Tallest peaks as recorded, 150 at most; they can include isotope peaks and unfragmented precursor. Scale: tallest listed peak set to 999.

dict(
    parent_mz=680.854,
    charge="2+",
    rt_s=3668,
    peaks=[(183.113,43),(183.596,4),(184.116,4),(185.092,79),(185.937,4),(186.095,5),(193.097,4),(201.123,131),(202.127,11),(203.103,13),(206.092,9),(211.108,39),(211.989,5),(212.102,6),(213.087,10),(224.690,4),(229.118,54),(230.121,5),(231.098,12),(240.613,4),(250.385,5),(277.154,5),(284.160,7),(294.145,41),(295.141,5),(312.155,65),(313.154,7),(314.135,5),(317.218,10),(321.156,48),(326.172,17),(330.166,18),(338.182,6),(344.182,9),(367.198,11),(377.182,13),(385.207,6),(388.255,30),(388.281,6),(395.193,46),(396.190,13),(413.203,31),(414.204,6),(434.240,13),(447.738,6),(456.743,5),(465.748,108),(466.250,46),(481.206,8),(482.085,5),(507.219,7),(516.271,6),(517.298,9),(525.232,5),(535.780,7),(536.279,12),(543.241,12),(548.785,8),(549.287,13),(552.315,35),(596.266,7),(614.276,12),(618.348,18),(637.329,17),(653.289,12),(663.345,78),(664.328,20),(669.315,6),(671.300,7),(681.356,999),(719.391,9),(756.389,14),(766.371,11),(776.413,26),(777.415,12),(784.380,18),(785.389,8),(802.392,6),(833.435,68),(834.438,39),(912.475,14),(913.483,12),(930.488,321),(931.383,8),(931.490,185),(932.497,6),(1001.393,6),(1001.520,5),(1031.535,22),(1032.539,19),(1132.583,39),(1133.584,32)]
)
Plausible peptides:
1. EVTTPGGTTEAGLK [confident]
Monoisotopic mass: 1359.6882 Da
Protein match: Pyrroline-5-carboxylate reductase (proC, Q8KG91)
Taxon: Chlorobaculum tepidum
Order not fixed by the main ion series: E1-V2, G12-K14
Ions assigned: 930.488 is y10, 931.490 is y10+i, 201.123 is a2, 465.748 is y10(2+), 185.092 is internal TT-H2O, 833.435 is y9, 312.155 is b3-H2O, 229.118 is b2, 466.250 is y10(2+)+i, 1132.583 is y12, 834.438 is y9+i, 211.108 is b2-H2O, 1133.584 is y12+i, 413.203 is b4-H2O, 388.255 is y4, 776.413 is y8, 1031.535 is y11, 1032.539 is y11+i, 330.166 is b3, 618.348 is y6, 912.475 is y10-H2O, 203.103 is internal TT, 231.098 is internal TE, 543.241 is internal PGGTTE, 913.483 is y10-H2O+i, 777.415 is y8+i, 202.127 is a2+i, 317.218 is y3, 213.087 is internal TE-H2O, 719.391 is y7, 517.298 is y5, 212.102 is internal PGG, 516.271 is y11(2+), 414.204 is b4-H2O+i, 932.497 is y10+2i, 186.095 is internal TT-H2O+i, 456.743 is y10-H2O(2+), 230.121 is b2+i

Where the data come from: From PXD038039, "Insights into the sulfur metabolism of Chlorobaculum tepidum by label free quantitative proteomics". Sample species: Chlorobaculum tepidum TLS. The sample: material: whole cell lysate; time: 20 hours post incubation. Digestion of the proteins employed trypsin. Which fragmentation method? HCD.